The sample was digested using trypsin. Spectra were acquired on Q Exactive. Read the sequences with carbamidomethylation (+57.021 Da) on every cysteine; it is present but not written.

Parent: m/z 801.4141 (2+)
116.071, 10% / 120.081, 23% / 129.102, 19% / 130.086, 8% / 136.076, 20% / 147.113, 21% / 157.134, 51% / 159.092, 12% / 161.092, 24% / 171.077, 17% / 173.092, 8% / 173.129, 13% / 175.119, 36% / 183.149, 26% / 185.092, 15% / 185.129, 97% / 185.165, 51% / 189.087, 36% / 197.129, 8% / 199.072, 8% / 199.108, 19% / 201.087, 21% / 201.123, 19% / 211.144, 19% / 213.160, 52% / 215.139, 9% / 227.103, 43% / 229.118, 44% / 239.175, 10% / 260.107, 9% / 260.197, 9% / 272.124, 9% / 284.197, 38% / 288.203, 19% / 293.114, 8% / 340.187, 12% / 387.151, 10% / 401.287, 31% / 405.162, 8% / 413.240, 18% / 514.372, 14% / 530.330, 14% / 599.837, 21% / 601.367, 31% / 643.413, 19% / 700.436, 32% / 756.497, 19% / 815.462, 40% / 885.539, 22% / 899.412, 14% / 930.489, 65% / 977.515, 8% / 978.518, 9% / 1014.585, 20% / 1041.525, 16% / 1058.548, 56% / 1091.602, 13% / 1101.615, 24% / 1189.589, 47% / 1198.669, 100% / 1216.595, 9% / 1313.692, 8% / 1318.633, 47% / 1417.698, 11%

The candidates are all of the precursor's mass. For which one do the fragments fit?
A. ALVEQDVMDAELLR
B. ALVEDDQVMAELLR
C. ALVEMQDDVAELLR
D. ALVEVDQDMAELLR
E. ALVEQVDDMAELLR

ALVEMQDDVAELLR (C). b and y ions with a match: 11 for A, 11 for B, 15 for C, 11 for D and 11 for E.

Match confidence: very strong
What each peak is: 175.119 (y1), 288.203 (y2), 401.287 (y3), 530.330 (y4), 601.367 (y5), 700.436 (y6), 815.462 (y7), 930.489 (y8), 1058.548 (y9), 1189.589 (y10), 1318.633 (y11), 1417.698 (y12), 185.129 (b2), 284.197 (b3), 413.240 (b4), 1041.525 (y9-NH3), 157.134 (a2), 173.092 (int. AE-CO), 185.165 (int. LV-CO), 201.087 (int. AE), 201.123 (int. VE-CO), 213.160 (int. LV), 229.118 (int. VE), 260.107 (int. MQ)